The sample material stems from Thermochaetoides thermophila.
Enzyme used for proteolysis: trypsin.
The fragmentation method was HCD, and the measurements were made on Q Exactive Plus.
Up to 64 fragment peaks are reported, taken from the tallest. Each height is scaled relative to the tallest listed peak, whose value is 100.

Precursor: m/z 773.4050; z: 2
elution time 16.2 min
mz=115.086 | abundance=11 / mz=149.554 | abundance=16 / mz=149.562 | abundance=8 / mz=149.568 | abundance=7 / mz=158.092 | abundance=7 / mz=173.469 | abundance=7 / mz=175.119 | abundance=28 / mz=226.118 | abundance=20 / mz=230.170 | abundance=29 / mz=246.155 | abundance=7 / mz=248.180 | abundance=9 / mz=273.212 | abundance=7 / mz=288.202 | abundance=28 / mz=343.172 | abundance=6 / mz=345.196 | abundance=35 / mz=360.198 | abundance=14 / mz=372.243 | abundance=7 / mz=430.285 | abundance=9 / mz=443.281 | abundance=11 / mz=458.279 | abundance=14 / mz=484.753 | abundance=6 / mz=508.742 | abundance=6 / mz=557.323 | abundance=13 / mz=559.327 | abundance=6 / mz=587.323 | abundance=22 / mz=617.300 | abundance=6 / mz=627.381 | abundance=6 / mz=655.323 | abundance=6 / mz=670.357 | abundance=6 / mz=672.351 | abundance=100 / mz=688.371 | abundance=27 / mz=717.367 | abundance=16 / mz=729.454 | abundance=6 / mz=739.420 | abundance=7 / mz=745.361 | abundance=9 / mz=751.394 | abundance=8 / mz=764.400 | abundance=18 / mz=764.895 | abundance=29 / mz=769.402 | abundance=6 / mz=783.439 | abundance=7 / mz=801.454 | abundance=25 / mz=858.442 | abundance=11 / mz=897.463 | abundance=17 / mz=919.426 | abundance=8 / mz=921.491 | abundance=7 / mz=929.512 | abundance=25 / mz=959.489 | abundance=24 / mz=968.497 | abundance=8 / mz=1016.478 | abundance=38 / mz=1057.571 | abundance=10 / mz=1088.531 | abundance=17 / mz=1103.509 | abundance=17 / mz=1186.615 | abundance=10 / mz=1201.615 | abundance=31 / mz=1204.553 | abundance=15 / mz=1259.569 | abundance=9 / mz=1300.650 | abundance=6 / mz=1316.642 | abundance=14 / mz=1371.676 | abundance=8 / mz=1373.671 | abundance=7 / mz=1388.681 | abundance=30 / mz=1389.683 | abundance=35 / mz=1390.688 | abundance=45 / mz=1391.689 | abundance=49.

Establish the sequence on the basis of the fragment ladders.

Precursor (2+) at m/z 773.4050: neutral mass 1544.795 Da.

Reading from the C-terminal end, the y series starts at water plus a proton (19.018):
y1 175.119: +156.101 = R
y2 246.155: +71.036 = A
y3 360.198: +114.043 = N
y5 617.300: +257.102 = a gap that may be A + W, or C(+57.02) + P, or E + Q (this step gives no order)
y6 745.361: +128.061 = Q
y7 858.442: +113.081 = L/I
y8 959.489: +101.047 = T
y9 1088.531: +129.042 = E
y10 1201.615: +113.084 = L/I
Step from the last y ion to MH+: 344.19 = D with the terminal +229.16

b ions read from the N-terminal end; the starting point is a proton (1.007):
b1 345.196: +344.189 = D with the terminal +229.16
b2 458.279: +113.083 = L/I
b3 587.323: +129.044 = E
b4 688.371: +101.048 = T
b5 801.454: +113.083 = L/I
b6 929.512: +128.058 = Q
b7 1057.571: +128.059 = Q
b8 1186.615: +129.044 = E
b9 1300.650: +114.035 = N
Subtracting water and the last b ion from MH+: 227.14 = a gap that may be A + R, or L/I + N, or Q + V (this step gives no order)

The match is the peptide (+229.16)-DLETLQQENAR. Its calculated mass is 1544.800 Da. The ladders do not distinguish L from I.

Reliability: 0.99
Identified fragments:
175.119: y_1
246.155: y_2
360.198: y_3
617.300: y_5
745.361: y_6
858.442: y_7
959.489: y_8
1088.531: y_9
1201.615: y_10
345.196: b_1
458.279: b_2
587.323: b_3
688.371: b_4
801.454: b_5
929.512: b_6
1057.571: b_7
1186.615: b_8
1300.650: b_9
158.092: y_1-NH3
343.172: y_3-NH3
670.357: b_4-H2O
783.439: b_5-H2O
430.285: a_2
559.327: a_3
764.400: p-H2O 2+
764.895: p-NH3 2+
230.170: intact tag